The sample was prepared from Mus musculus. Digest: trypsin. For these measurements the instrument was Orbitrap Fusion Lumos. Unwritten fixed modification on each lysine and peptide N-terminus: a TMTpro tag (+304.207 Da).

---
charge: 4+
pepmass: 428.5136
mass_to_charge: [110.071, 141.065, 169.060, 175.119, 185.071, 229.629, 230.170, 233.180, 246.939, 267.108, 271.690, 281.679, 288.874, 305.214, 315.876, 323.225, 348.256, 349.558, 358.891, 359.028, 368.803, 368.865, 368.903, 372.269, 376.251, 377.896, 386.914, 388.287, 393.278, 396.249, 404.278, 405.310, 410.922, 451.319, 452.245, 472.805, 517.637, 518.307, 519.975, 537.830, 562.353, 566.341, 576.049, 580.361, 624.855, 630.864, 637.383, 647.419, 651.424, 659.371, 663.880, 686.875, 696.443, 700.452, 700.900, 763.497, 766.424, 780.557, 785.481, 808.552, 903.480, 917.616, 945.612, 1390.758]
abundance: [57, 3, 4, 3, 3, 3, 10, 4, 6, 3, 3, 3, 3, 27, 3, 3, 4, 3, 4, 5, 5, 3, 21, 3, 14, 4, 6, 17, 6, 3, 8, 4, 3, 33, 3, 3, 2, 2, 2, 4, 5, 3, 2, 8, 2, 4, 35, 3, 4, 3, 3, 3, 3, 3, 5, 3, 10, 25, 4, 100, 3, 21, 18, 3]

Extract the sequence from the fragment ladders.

The precursor ion (m/z 428.5136, charge 4+) has a neutral mass of 1710.025 Da.

y ladder (C-terminus first), start = water + proton (19.018):
y1 451.319: +432.301 = K(+304.21)
y2 580.361: +129.042 = E
y3 637.383: +57.022 = G
y4 766.424: +129.041 = E
y5 903.480: +137.056 = H
From the last y ion to the whole peptide (MH+): 807.55 = a gap consistent with A + K(+304.21), after taking off the terminal +304.21

b ladder (N-terminus first), start = proton (1.007):
b1 376.251: +375.244 = A with the terminal +304.21
b2 808.552: +432.301 = K(+304.21)
b3 945.612: +137.060 = H

Assigned peptide AKHEGEK, theoretical mass 1710.025 Da.

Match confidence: 99%
Identified fragments: 808.552 = b2; 110.071 = immonium H; 637.383 = y3; 451.319 = y1; 305.214 = cleaved tag; 780.557 = a2; 917.616 = a3; 945.612 = b3; 376.251 = b1; 766.424 = y4; 580.361 = y2; 562.353 = y2-18; 630.864 = b6(2+); 358.891 = b4(3+); 348.256 = a1; 377.896 = b5(3+); 537.830 = b4(2+); 903.480 = y5; 267.108 = int HE; 452.245 = y5(2+); 315.876 = b3(3+); 566.341 = b5(2+); 281.679 = y2-18(2+)